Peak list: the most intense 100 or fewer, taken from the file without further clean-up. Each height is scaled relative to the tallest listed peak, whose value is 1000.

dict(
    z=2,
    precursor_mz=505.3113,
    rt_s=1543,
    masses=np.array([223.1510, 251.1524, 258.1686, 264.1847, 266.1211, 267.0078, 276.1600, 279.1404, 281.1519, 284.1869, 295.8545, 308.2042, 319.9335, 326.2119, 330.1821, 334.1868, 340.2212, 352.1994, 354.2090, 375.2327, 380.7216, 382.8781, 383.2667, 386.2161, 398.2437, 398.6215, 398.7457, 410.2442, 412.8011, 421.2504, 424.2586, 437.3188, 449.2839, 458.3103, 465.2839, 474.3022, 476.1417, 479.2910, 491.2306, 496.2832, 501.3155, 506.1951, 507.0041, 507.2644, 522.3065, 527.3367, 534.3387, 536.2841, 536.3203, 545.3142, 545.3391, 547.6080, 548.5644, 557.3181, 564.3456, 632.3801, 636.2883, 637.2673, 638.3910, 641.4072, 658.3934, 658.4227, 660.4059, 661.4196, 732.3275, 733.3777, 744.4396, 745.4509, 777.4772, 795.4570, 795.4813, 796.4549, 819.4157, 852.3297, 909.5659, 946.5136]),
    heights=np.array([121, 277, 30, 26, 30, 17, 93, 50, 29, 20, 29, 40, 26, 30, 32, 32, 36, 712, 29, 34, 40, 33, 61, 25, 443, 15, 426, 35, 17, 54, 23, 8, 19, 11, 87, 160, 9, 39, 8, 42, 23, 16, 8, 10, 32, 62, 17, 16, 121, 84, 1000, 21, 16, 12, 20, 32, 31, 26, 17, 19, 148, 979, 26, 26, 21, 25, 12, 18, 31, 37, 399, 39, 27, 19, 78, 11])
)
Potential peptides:
1. TIHIAVVTR (near certain, 99%)
Modifications: none
Precursor error: +0.0 ppm
Intensity explained: 67%
Backbone bonds with an ion: 5 of 8
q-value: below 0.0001
Protein: ABC-type transporter, permease component (CCNA_02172, A0A0H3C964)
Residues: 191-199
Protein's organism: Caulobacter vibrioides
Neutral mass: 1008.608 Da
Fragment annotation:
375.2327	y3
474.3022	y4
545.3391	y5
658.4227	y6
795.4813	y7
398.2437	y7 2+
352.1994	b3
465.2839	b4
536.3203	b5
777.4772	y7-H2O
334.1868	b3-H2O
383.2667	int(IAVV)
398.7457	y7 2+ iso1

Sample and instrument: Sample origin: Caulobacter vibrioides NA1000. Sample details: strain: NA1000; medium: PYE. For digestion, trypsin was used. Tandem mass spectra were obtained on timsTOF Pro.